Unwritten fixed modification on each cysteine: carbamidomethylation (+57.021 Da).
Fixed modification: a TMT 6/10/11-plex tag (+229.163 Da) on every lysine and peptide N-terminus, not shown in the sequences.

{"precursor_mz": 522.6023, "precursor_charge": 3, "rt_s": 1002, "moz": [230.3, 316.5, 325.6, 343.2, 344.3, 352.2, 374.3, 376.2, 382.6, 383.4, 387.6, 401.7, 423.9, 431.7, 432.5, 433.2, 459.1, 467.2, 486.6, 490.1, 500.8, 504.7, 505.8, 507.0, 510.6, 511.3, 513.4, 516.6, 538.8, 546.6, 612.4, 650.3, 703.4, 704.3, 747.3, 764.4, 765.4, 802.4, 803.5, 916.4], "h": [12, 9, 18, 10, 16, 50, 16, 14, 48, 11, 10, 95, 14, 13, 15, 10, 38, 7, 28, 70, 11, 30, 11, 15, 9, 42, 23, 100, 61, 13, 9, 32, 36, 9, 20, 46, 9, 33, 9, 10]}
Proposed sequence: GCQQVNCNK
Estimated probability: 0.99
Alternatives: -
Modified residues: only the fixed ones
Calculated mass: 1564.7856 Da
Matched intensity: 66%
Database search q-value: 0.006
Taxon: Mus musculus
Neutral mass: 1564.785 Da
Identified fragments: 516.6 prec-H2O³⁺, 401.7 b5²⁺, 490.1 y2, 538.8 b7²⁺, 352.2 b4²⁺, 382.6 y4²⁺, 764.4 y4, 459.1 b6²⁺, 703.4 b4, 802.4 b5, 650.3 y3, 432.5 y5²⁺, 376.2 y1, 916.4 b6, 343.2 b4-H2O²⁺, 803.5 b5+i, 704.3 b4+i, 765.4 y4+i

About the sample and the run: Organisms in this study: Homo sapiens and Mus musculus. Experimental condition: material: hippocampus; tmt channels: Ubqln2 knockout and wild type littermates mixed; method: TMT10-plex SPS-MS3, Orbitrap Fusion; fraction: 3. The sample was digested using trypsin. Fragmentation was done with CID. Fragments were measured at unit resolution, so match them within 0.5 m/z.